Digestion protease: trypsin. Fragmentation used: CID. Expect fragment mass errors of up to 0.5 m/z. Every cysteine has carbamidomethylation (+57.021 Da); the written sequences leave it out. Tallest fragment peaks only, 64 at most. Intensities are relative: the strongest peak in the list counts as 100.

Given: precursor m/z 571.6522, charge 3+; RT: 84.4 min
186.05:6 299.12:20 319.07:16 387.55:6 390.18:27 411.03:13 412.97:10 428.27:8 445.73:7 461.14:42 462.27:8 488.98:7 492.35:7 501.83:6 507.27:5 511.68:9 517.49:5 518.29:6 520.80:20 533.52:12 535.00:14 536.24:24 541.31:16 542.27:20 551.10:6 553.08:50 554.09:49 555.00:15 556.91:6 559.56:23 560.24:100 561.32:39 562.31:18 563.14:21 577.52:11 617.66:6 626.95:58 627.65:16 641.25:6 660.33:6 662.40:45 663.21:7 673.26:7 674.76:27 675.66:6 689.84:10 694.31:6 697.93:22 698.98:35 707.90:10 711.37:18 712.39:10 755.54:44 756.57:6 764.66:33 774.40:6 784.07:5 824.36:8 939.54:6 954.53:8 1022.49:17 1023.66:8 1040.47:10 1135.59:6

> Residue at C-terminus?
Lysine (K)

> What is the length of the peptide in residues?
Its length is 17 residues.

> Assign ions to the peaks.
319.07	y3
390.18	y4
461.14	y5
560.24	y6
673.26	y7
774.40	y8
387.55	y8^2+
445.73	y9^2+
501.83	y10^2+
707.90	y14^2+
764.66	y15^2+
299.12	b3
428.27	b4
541.31	b5
711.37	b7
824.36	b8
412.97	b8^2+
939.54	b9
1040.47	b10
520.80	b10^2+
577.52	b11^2+
626.95	b12^2+
662.40	b13^2+
697.93	b14^2+
755.54	b15^2+
784.07	b16^2+
542.27	y6-H2O
698.98	y14-H2O^2+
694.31	b7-NH3
1022.49	b10-H2O
511.68	b10-H2O^2+
1135.59	b11-H2O
462.27	y5 isotope
561.32	y6 isotope
712.39	b7 isotope
1023.66	b10-H2O isotope

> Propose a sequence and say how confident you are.
NAIELGLLDTLVAADGK
ID confidence: confident, 99%
Other candidates: none in contention

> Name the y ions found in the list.
y3, y4, y5, y6, y7, y8, y9, y10, y14 and y15.

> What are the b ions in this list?
b3, b4, b5, b7, b8, b9, b10, b11, b12, b13, b14, b15 and b16.

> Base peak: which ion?
m/z 560.24 is due to y6, that is, the last 6 residues (VAADGK), charge 1+.

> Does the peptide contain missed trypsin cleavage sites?
No site was missed.